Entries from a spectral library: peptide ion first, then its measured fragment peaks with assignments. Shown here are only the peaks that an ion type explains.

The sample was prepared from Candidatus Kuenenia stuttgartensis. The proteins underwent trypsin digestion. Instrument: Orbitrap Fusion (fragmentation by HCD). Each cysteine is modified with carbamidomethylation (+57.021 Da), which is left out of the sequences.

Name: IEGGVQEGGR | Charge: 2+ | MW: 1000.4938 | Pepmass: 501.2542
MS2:
* 175.12 : 0.026 (y1)
* 215.14 : 0.380 (a2)
* 243.14 : 0.181 (b2)
* 289.16 : 0.093 (y3)
* 300.16 : 0.020 (b3)
* 343.16 : 0.020 (internal-EGGV)
* 418.21 : 0.082 (y4)
* 529.24 : 0.048 (y5-17)
* 546.27 : 0.164 (y5)
* 645.34 : 0.047 (y6)
* 702.36 : 0.080 (y7)
* 742.35 : 0.036 (y8-17)
* 759.38 : 1.000 (y8)
* 870.41 : 0.062 (y9-18)
* 888.42 : 0.368 (y9)
$$$$
Reliability: very strong, 99%

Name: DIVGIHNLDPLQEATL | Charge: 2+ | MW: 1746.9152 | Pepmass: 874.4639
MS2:
* 173.09 : 0.081 (internal-AT)
* 183.15 : 0.045 (internal-PL-28)
* 201.12 : 0.095 (a2)
* 211.15 : 0.044 (internal-PL)
* 215.14 : 0.058 (y2-18)
* 229.12 : 0.109 (b2)
* 233.15 : 0.213 (y2)
* 258.11 : 0.190 (internal-QE)
* 284.13 : 0.059 (internal-EAT-18)
* 286.18 : 0.069 (y3-18)
* 302.14 : 0.039 (internal-EAT)
* 328.19 : 0.035 (b3)
* 329.15 : 0.093 (internal-QEA)
* 339.20 : 0.223 (internal-PLQ)
* 385.21 : 0.068 (b4)
* 415.22 : 0.055 (y4-18)
* 454.23 : 0.030 (internal-DPLQ)
* 468.25 : 0.141 (internal-PLQE)
* 480.22 : 0.120 (internal-HNLD)
* 537.79 : 0.160 (b10^2)
* 539.28 : 0.051 (internal-PLQEA)
* 543.28 : 0.055 (y5-18)
* 594.33 : 0.053 (b11^2)
* 607.36 : 0.029 (a6)
* 635.35 : 0.098 (b6)
* 640.33 : 0.036 (internal-PLQEAT)
* 658.36 : 0.112 (b12^2)
* 722.88 : 0.179 (b13^2)
* 749.40 : 0.202 (b7)
* 753.42 : 0.048 (y7-18)
* 758.40 : 0.031 (b14^2)
* 771.43 : 0.058 (y7)
* 808.92 : 0.030 (b15^2)
* 862.48 : 0.198 (b8)
* 865.46 : 0.040 (p-18^2)
* 959.49 : 0.066 (b9-18)
* 977.51 : 1.000 (b9)
* 1074.56 : 0.096 (b10)
* 1159.65 : 0.071 (a11)
* 1187.65 : 0.471 (b11)
* 1315.71 : 0.210 (b12)
* 1444.75 : 0.120 (b13)
* 1515.79 : 0.078 (b14)
$$$$
Reliability: very strong, 99%

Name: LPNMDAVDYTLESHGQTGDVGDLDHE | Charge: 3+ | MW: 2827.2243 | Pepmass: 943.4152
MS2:
* 183.15 : 0.404 (a2)
* 211.15 : 0.303 (b2)
* 285.12 : 0.878 (y2)
* 325.19 : 0.434 (b3)
* 343.14 : 0.317 (y6^2)
* 400.15 : 0.368 (y3)
* 458.17 : 0.582 (internal-PNMD)
* 513.23 : 0.355 (y4)
* 529.21 : 0.253 (internal-PNMDA)
* 571.26 : 0.280 (b5)
* 685.28 : 0.364 (y6)
* 690.30 : 0.281 (y13^2)
* 784.35 : 0.588 (y7)
* 905.73 : 0.753 (y25^3)
* 937.74 : 0.323 (p-17^3)
* 956.40 : 0.322 (y9)
* 986.93 : 0.404 (y18^2)
* 1044.45 : 1.000 (y19^2)
* 1057.45 : 0.465 (y10)
* 1093.98 : 0.529 (y20^2)
* 1129.50 : 0.648 (y21^2)
* 1187.01 : 0.667 (y22^2)
* 1242.53 : 0.747 (y12)
* 1252.53 : 0.495 (y23^2)
* 1309.56 : 0.590 (y24^2)
* 1466.62 : 0.309 (y14)
$$$$
Reliability: very strong, 99%

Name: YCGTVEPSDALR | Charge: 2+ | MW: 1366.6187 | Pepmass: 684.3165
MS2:
* 136.08 : 0.372 (immonium Y)
* 175.12 : 0.068 (y1)
* 296.11 : 0.093 (a2)
* 301.10 : 0.067 (internal-CGT-18)
* 319.11 : 0.099 (internal-CGT)
* 324.10 : 0.260 (b2)
* 359.24 : 0.161 (y3)
* 381.12 : 0.055 (b3)
* 464.16 : 0.090 (b4-18)
* 482.17 : 0.040 (b4)
* 563.23 : 0.049 (b5-18)
* 658.36 : 0.936 (y6)
* 769.39 : 0.084 (y7-18)
* 787.40 : 0.503 (y7)
* 886.47 : 0.366 (y8)
* 987.51 : 0.163 (y9)
* 1026.53 : 0.115 (y10-18)
* 1044.54 : 1.000 (y10)
* 1204.57 : 0.049 (y11)
$$$$
Reliability: very strong, 99%